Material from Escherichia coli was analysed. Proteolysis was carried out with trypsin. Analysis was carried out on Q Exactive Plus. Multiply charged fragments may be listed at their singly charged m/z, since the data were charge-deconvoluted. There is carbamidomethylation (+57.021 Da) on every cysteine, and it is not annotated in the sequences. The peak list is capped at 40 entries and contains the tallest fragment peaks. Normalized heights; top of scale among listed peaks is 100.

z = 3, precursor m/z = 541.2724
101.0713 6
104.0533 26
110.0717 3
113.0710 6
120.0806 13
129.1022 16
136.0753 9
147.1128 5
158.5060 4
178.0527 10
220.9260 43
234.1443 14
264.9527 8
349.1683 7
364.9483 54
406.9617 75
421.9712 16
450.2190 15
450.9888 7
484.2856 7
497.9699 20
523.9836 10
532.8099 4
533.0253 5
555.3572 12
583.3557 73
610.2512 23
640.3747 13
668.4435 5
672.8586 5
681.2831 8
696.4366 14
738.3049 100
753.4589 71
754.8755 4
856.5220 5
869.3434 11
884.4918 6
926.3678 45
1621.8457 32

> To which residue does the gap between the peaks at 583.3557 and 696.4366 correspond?
The residue matching the gap of 113.0809 is leucine or isoleucine (L/I), residue mass 113.0841.

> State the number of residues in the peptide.
15 residues.

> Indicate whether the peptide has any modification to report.
Nope.

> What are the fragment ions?
* 147.11 = y_1
* 234.14 = y_2
* 349.17 = y_3
* 450.22 = y_4
* 610.25 = y_5
* 681.28 = y_6
* 738.30 = y_7
* 869.34 = y_8
* 926.37 = y_9
* 484.29 = b_4
* 583.36 = b_5
* 696.44 = b_6
* 753.46 = b_7
* 884.49 = b_8
* 129.10 = y_1-H2O
* 555.36 = a_5
* 668.44 = a_6
* 104.05 = M immonium

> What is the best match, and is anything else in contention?
LRDVVIGMGACTDSK
Certainty: 99%
Runners-up: none found

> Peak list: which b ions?
b4, b5, b6, b7 and b8.

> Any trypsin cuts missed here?
1 missed: after R2.

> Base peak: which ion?
The peak at m/z 738.3049 is the ion y_7, which here means the last 7 residues (GACTDSK), charge 1+.

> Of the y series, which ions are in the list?
y1, y2, y3, y4, y5, y6, y7, y8 and y9.